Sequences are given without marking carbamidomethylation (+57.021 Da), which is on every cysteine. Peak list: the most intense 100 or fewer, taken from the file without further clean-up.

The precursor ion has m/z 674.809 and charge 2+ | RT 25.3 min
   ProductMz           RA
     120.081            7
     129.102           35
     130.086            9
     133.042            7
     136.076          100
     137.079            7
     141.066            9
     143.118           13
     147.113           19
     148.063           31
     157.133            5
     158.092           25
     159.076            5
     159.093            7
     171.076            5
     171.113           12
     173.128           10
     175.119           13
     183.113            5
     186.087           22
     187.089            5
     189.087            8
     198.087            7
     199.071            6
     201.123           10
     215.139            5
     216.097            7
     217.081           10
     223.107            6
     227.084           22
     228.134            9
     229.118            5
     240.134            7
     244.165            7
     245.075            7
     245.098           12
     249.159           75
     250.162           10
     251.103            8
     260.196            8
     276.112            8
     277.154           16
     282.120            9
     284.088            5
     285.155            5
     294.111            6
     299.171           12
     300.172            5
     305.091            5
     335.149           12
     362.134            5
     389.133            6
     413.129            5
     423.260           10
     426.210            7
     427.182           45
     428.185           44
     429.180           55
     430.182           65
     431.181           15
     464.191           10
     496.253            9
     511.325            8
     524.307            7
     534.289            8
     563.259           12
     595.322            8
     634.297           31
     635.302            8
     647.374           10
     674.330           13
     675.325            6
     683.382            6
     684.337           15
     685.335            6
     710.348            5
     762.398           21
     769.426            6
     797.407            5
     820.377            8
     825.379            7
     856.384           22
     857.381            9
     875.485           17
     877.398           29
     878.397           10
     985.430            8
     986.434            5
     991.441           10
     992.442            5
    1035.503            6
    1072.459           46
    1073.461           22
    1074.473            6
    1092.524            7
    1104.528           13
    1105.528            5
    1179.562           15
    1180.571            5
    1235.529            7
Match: LYSEGDCTYLK
Estimated confidence: confident
PTMs: only the fixed ones; Theoretical neutral mass: 1347.6017 Da; Intensity explained: 33%; Taxon: Homo sapiens; Measured neutral mass: 1347.603 Da
Assigned peaks: 136.076: Imm-Y; 249.159: a2; 1072.459: y9; 129.102: y1-18; 856.384: y7; 1073.461: y9 iso1; 147.113: y1; 277.154: b2; 684.337: y5; 250.162: a2 iso1; 423.260: y3; 130.086: y1-17; 857.381: y7 iso1; 260.196: y2; 985.430: y8; 137.079: Imm-Y iso1; 133.042: Imm-C(cam); 1235.529: y10; 524.307: y4; 1074.473: y9 iso2; 685.335: y5 iso1; 389.133: internal-SEGD; 986.434: y8 iso1

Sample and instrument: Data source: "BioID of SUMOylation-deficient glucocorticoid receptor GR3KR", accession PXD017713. Source species: Homo sapiens. Sample details: strain: Flp-In 293 T-REx; material: cells; genotype: BirA*-GR3KR SUMOylation-deficient glucocorticoid receptor (K277,293,703R), tetracycline-inducible; treatment: vehicle (ethanol); time: 6 h; extract: Strep-Tactin biotin pull-down. Proteins were subjected to digestion with trypsin. Instrument: LTQ Orbitrap Elite (fragmentation by HCD).